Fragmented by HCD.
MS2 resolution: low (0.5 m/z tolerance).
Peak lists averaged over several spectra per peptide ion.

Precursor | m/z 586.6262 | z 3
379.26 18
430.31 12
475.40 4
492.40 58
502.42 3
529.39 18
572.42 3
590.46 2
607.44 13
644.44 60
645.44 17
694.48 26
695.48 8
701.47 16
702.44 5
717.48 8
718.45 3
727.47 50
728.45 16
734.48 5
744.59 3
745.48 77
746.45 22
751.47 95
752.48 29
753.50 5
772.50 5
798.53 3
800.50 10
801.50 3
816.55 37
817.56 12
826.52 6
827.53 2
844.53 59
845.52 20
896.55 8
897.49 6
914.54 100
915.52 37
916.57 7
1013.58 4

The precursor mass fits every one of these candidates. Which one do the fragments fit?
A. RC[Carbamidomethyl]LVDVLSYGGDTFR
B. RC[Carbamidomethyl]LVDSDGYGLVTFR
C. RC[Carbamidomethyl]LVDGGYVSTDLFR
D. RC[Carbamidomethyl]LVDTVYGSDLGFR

Option D, RC[Carbamidomethyl]LVDTVYGSDLGFR. b and y ions matched in the spectrum: 5 for A, 5 for B, 7 for C and 14 for D.

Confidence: 99%
Annotated peaks:
379.26 y3
430.31 b3
475.40 y4-NH3
492.40 y4
529.39 b4
607.44 y5
644.44 b5
645.44 b5 M+1
694.48 y6
695.48 y6 M+1
717.48 a6
727.47 b6-H2O
734.48 y7-NH3
745.48 b6
746.45 b6 M+1
751.47 y7
752.48 y7 M+1
826.52 b7-H2O
844.53 b7
845.52 b7 M+1
896.55 y8-H2O
914.54 y8
915.52 y8 M+1
1013.58 y9